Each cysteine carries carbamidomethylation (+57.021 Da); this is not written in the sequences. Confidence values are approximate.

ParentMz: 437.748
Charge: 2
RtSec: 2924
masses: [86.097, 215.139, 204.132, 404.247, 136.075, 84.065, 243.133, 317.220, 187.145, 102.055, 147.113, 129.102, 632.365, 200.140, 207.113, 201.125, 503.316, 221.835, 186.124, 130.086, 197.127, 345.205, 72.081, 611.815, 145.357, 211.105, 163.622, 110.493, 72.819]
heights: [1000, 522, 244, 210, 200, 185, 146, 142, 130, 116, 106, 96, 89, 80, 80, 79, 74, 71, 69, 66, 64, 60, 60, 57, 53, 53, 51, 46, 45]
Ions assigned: 72.081 = immonium V, 86.097 = immonium L/I, 102.055 = immonium E, 129.102 = y1-18, 130.086 = y1-17, 147.113 = y1, 186.124 = y2-18, 204.132 = y2, 215.139 = a2, 243.133 = b2, 317.220 = y3, 404.247 = y4, 503.316 = y5, 632.365 = y6
ID: LEEVSLGK
Confidence in the match: near certain
Mods: none
Chemical formula: C38H67N9O14
Calculated mass: 873.4807 Da
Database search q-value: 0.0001
Observed mass: 873.481 Da
Order not shown by the fragments: L1-E2

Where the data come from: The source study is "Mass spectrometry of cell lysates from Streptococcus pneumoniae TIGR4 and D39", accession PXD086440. Species listed for the study: Streptococcus pneumoniae TIGR4 and Streptococcus pneumoniae D39. Cleaved with trypsin. MS/MS acquired on Q Exactive HF.